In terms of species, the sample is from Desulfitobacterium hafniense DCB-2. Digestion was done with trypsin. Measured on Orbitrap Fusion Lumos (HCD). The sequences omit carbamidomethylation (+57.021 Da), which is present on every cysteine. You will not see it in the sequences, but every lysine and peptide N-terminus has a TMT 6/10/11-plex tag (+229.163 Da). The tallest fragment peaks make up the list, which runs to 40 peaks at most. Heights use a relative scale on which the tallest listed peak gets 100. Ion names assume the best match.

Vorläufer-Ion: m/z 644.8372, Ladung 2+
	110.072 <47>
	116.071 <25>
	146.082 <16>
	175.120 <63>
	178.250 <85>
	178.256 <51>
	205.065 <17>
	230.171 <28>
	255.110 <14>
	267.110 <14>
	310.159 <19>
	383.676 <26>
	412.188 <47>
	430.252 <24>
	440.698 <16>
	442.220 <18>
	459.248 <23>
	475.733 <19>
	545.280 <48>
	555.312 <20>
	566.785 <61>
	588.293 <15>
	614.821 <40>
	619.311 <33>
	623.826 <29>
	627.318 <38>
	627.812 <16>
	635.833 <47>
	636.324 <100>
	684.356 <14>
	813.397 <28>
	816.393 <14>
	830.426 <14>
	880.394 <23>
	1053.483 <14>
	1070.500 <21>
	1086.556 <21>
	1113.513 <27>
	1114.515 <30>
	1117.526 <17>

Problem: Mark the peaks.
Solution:
y1 +R 175.120
y3 +HF 459.248
y4 +E 588.293
b2 +AE 430.252
b3 +D 545.280
b5 +RE 830.426
y3-NH3 442.220
b4-NH3 684.356
b5-NH3 813.397
b6-NH3^2+ 475.733
p-H2O^2+ 635.833
p-NH3^2+ 636.324
immonium H 110.072
intact tag 230.171

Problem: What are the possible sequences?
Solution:
* AEDREHFR (confidence 0.95)

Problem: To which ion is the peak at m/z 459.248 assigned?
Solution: m/z 459.248, ion y3, the last 3 residues (HFR), charge 1+.

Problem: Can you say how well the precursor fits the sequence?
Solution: That is an error of +5.9 ppm, since the calculated m/z is 644.8334.

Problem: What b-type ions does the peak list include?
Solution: b2, b3 and b5.